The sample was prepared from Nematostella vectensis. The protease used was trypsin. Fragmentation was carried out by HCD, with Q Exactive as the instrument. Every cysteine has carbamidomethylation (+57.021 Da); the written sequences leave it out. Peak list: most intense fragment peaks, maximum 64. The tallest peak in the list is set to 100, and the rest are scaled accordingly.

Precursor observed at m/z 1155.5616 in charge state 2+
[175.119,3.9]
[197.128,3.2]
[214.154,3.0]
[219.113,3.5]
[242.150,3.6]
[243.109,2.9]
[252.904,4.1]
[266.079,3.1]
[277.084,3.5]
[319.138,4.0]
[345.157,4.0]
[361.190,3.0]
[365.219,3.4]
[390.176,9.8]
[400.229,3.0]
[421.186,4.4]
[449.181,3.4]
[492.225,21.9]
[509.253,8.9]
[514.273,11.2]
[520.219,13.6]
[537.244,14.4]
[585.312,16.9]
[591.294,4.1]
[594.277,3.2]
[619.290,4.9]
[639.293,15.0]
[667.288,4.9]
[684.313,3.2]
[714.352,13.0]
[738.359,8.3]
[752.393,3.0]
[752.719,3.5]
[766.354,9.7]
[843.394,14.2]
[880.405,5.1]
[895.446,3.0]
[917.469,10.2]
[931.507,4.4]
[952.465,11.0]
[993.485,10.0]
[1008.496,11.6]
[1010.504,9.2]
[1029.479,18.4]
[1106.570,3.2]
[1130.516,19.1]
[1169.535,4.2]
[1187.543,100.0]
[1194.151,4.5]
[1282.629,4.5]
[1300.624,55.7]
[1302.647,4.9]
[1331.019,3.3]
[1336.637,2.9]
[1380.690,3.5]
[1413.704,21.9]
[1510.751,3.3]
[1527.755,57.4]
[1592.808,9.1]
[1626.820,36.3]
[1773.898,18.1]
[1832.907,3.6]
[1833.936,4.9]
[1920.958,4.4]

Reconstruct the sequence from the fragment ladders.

The precursor ion at m/z 1155.5616 carries charge 2+, so its neutral mass is 2309.109 Da.

The y series goes from the C-terminus, and its starting value is water plus a proton (19.018):
y1 175.119: +156.101 = R
y? 400.229: +225.110 = a gap consistent with P + Q
y? 514.273: +114.044 = perhaps N, or G + G
y? 585.312: +71.039 = A
y? 714.352: +129.040 = E
y? 843.394: +129.042 = E
y? 1029.479: +186.085 = W
y? 1130.516: +101.037 = T
y? 1187.543: +57.027 = G
y? 1300.624: +113.081 = L/I
y? 1413.704: +113.080 = L/I
y? 1527.755: +114.051 = N
y? 1626.820: +99.065 = V
y? 1773.898: +147.078 = F
y? 1920.958: +147.060 = F
From the final y ion to the full peptide (MH+): 389.16 = an open gap

b ladder (N-terminus first), start = proton (1.007):
b2 219.113: +218.106 = a gap consistent with A + F
b4 390.176: +171.063 = a gap consistent with G + N
b5 537.244: +147.068 = F
b6 684.313: +147.069 = F
b? 1010.504: +326.191 = an open gap

Putting the steps together: [gap 218.106][gap 171.063]FFVNLLGTWEEA[gap 114.044][gap 225.110]R. This is not a full sequence. Leu and Ile weigh the same, so both are written L.

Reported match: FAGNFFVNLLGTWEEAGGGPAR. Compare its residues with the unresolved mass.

Gap 218.106 -> FA (218.106)
Gap 171.063 -> GN (171.064)
Gap 114.044 -> GG (114.043)
Gap 225.110 -> GPA (225.111)
The whole peptide comes to 2309.123 Da, against 2309.109 measured.

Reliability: fairly confident
Ions assigned:
m/z 175.119: y1
m/z 400.229: y4
m/z 514.273: y6
m/z 585.312: y7
m/z 714.352: y8
m/z 843.394: y9
m/z 1029.479: y10
m/z 1130.516: y11
m/z 1187.543: y12
m/z 594.277: y12 2+
m/z 1300.624: y13
m/z 1413.704: y14
m/z 1527.755: y15
m/z 1626.820: y16
m/z 1773.898: y17
m/z 1920.958: y18
m/z 219.113: b2
m/z 390.176: b4
m/z 537.244: b5
m/z 684.313: b6
m/z 1010.504: b9
m/z 1169.535: y12-H2O
m/z 1282.629: y13-H2O
m/z 952.465: y18-NH3 2+
m/z 520.219: b5-NH3
m/z 667.288: b6-NH3
m/z 766.354: b7-NH3
m/z 880.405: b8-NH3
m/z 993.485: b9-NH3
m/z 1106.570: b10-NH3
m/z 509.253: a5
m/z 243.109: int AGN
m/z 319.138: int GNF
m/z 345.157: int GTW